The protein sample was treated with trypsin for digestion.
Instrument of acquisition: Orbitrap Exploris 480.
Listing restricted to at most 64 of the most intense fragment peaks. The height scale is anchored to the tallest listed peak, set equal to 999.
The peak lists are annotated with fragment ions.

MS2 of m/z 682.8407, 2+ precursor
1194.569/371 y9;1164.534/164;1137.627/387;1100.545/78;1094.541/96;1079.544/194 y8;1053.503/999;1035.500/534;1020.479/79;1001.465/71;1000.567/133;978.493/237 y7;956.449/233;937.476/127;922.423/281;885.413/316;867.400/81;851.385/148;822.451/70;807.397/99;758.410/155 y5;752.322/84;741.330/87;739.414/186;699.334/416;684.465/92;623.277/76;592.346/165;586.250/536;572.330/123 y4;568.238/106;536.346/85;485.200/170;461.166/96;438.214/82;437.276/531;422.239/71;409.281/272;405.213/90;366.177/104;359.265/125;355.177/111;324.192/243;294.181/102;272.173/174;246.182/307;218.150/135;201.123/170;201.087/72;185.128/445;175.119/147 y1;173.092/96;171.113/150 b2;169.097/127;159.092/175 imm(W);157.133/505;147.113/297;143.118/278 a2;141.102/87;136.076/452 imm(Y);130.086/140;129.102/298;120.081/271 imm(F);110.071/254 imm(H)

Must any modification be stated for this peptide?
No, none to report.

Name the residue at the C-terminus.
R, arginine.

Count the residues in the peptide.
Residue count: 11.

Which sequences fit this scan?
AVDTGYWHLFR
Match confidence: 0.99

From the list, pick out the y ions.
y1, y4, y5, y7, y8 and y9.

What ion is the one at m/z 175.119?
m/z 175.119 is y1: the last residue (R), charge 1+.